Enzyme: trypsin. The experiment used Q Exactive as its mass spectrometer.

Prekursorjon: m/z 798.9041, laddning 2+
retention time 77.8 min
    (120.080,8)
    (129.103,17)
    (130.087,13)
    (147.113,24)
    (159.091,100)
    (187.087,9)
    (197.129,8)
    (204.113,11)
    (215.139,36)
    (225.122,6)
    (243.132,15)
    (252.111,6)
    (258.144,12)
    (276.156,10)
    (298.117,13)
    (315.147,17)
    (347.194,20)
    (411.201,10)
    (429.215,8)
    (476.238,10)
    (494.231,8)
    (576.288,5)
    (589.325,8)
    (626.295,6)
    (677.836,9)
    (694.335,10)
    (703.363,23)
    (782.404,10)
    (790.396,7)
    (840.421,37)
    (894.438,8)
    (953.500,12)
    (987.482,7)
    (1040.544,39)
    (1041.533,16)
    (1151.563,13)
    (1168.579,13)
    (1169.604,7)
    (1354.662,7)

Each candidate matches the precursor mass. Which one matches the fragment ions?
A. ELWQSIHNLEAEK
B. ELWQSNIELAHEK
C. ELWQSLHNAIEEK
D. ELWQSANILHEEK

A, sequence ELWQSIHNLEAEK.

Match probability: 99%
Labelled peaks: y1 at 147.113, y2 at 276.156, y3 at 347.194, y4 at 476.238, y5 at 589.325, y6 at 703.363, y7 at 840.421, y8 at 953.500, y9 at 1040.544, y10 at 1168.579, y11 at 1354.662, y11^2+ at 677.836, b2 at 243.132, b3 at 429.215, b7 at 894.438, y1-H2O at 129.103, y1-NH3 at 130.087, y2-H2O at 258.144, y10-NH3 at 1151.563, y10-NH3^2+ at 576.288, b2-H2O at 225.122, b3-H2O at 411.201, b5-H2O at 626.295, a2 at 215.139, prec-NH3^2+ at 790.396, internal-HN at 252.111, internal-WQ at 315.147, W immonium at 159.091